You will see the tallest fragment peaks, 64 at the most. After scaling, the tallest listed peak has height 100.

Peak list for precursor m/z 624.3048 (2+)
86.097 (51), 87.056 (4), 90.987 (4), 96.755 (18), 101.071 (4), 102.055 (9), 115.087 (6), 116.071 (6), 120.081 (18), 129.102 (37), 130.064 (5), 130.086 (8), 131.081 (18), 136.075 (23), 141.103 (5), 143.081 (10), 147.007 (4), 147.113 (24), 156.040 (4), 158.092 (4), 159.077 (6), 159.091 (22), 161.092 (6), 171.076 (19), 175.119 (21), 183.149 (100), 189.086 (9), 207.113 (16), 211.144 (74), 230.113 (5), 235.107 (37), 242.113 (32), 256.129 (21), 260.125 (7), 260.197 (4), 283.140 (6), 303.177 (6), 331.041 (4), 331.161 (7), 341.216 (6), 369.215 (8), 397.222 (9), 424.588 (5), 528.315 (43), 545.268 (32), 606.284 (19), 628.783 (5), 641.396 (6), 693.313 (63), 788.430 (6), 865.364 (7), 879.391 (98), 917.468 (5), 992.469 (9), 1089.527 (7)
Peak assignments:
175.119	y1
303.177	y2
606.284	y5
693.313	y6
879.391	y7
992.469	y8
1089.527	y9
545.268	y9^2
159.077	b2
256.129	b3
369.215	b4
158.092	y1-NH3
131.081	a2
341.216	a4
397.222	internal PLW
86.097	imm(L/I)
101.071	imm(Q)
102.055	imm(E)
159.091	imm(W)
Peptide call: SAPLWSSSEQR (prob. 99%)
Bond coverage: 7 of 10; Observed mass: 1246.595 Da; Order taken from the database: S1-A2, S7-E9

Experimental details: Taxonomy: Trichoplax sp. H2. Sample conditions: material: whole animals. Proteolytic enzyme: trypsin. Mass spectrometer: Q Exactive. Fragmentation method: HCD.